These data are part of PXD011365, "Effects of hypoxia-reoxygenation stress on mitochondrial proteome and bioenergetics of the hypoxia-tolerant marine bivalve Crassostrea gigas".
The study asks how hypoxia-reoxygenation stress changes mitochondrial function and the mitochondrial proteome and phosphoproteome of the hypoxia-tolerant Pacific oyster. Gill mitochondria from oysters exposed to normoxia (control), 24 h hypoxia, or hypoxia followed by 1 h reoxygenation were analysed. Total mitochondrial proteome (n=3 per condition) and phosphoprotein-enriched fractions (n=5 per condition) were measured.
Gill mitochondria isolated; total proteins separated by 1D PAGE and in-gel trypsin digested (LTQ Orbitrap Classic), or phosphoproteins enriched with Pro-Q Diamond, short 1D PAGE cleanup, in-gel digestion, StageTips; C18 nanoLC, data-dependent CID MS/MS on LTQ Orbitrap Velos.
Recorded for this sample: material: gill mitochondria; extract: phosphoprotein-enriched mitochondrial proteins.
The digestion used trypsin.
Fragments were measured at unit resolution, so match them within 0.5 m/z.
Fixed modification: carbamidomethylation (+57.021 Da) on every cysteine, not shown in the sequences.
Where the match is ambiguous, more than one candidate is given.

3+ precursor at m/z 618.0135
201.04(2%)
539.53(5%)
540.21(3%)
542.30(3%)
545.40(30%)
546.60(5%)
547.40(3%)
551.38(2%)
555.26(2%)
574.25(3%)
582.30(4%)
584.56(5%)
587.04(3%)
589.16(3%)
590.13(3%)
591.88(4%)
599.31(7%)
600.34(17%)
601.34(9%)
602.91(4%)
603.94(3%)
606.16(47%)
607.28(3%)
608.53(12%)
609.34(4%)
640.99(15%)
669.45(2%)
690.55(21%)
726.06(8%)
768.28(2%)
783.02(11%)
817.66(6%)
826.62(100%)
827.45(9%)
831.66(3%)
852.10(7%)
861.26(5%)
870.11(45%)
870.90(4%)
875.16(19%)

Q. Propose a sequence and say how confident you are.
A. LSSNAVIVLWMVLHNR (0.99)

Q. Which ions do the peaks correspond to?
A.
- b2, 201.04
- b10(2+), 542.30
- b6-17, 555.26
- y9(2+), 584.56
- y10(2+), 640.99
- y11(2+), 690.55
- y12(2+), 726.06
- y14(2+), 826.62
- y15(2+), 870.11

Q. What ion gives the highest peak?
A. That peak, m/z 826.62, is y14(2+): the last 14 residues (SNAVIVLWMVLHNR), charge 2+.